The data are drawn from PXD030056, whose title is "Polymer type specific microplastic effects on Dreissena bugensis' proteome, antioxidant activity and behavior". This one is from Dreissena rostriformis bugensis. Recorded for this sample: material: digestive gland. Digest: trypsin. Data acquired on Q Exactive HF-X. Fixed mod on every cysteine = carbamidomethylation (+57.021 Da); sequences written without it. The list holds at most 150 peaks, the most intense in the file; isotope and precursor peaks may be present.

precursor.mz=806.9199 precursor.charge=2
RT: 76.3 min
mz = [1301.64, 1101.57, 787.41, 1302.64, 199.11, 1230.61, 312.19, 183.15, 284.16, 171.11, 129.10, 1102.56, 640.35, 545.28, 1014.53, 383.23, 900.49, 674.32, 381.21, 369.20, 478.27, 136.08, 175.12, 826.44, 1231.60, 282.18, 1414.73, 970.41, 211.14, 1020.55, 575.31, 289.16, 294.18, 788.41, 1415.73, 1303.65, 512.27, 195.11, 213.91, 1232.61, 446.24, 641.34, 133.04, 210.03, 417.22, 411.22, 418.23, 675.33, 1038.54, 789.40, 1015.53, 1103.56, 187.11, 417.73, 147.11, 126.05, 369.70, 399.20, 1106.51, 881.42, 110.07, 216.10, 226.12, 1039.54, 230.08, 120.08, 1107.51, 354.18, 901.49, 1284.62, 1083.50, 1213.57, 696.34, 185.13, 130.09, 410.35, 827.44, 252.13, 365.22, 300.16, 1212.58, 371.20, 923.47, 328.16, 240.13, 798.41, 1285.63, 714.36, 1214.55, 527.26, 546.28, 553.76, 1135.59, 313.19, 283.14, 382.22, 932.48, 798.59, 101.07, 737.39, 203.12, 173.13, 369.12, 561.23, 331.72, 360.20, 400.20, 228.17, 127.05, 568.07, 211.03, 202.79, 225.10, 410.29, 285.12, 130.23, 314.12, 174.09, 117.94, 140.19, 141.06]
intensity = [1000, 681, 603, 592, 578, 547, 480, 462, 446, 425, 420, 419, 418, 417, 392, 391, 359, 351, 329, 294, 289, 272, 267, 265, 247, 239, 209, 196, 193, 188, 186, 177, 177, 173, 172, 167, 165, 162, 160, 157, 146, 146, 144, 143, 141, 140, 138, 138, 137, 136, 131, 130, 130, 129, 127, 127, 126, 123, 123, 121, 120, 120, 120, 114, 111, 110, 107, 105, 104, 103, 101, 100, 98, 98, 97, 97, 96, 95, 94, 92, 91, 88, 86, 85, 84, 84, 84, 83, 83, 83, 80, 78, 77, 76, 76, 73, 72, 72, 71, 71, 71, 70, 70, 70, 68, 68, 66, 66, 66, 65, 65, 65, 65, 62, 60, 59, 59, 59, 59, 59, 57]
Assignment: TPIAESNLLEQQNR, confident
PTMs: none
Elemental formula: C67H113N21O25
Mass error: +2.2 ppm
Protein match: Uncharacterized protein (DPMN_035587, A0A9D4RKQ5)
Order not shown by the fragments: T1-P2
Marked peaks: imm. Q 101.07, a2+ 171.11, y1+ 175.12, internal PI-CO 183.15, internal IA 185.13, b2+ 199.11, internal PI 211.14, internal PIA 282.18, y2+ 289.16, b3-H2O+ 294.18, b3+ 312.19, b3+ isotope 313.19, b4-H2O+ 365.22, b4+ 383.23, internal PIAE 411.22, y3+ 417.22, b5+ 512.27, y4+ 545.28, y4+ isotope 546.28, y5+ 674.32, y6+ 787.41, y6+ isotope 788.41, precursor-NH3++ 798.41, b8+ 826.44, b8+ isotope 827.44, y7+ 900.49, y7+ isotope 901.49, y8+ 1014.53, y8+ isotope 1015.53, y9+ 1101.57, y9+ isotope 1102.56, y10-H2O+ 1212.58, y10-NH3+ 1213.57, y10+ 1230.61, y10+ isotope 1231.60, y10+ 2nd isotope 1232.61, y11-NH3+ 1284.62, y11-NH3+ isotope 1285.63, y11+ 1301.64, y11+ isotope 1302.64, y11+ 2nd isotope 1303.65, y12+ 1414.73, y12+ isotope 1415.73